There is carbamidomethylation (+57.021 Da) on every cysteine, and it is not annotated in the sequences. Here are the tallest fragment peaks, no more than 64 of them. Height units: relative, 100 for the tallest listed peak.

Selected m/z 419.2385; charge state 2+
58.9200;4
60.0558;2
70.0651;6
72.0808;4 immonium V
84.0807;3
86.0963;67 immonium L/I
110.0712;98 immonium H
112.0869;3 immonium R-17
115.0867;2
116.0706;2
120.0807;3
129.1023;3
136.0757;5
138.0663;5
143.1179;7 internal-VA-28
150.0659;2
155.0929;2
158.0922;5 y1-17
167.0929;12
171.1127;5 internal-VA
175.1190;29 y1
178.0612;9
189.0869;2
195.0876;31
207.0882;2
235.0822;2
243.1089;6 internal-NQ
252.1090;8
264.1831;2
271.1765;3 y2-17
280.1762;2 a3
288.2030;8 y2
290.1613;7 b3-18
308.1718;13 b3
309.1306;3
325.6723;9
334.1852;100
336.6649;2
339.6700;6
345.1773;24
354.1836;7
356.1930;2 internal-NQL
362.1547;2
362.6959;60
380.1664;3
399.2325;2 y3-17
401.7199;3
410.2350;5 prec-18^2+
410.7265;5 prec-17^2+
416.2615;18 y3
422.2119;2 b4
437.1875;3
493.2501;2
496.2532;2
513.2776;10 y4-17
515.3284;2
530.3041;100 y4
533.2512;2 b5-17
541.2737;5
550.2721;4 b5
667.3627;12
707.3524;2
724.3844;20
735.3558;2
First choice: HVANQLR (high)
Calculated monoisotopic mass: 836.4617 Da
From protein: Guanylate cyclase soluble subunit beta-2 (GUCY1B2, O75343)

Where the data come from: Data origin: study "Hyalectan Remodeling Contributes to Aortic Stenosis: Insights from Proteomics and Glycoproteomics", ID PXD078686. The origin of the sample is Homo sapiens. Sample details: material: aortic valve leaflet; extract: 4 M guanidine hydrochloride extract (core matrisome), deglycosylated. The digest was prepared with trypsin. Acquisition details: instrument Q Exactive HF, fragmentation HCD.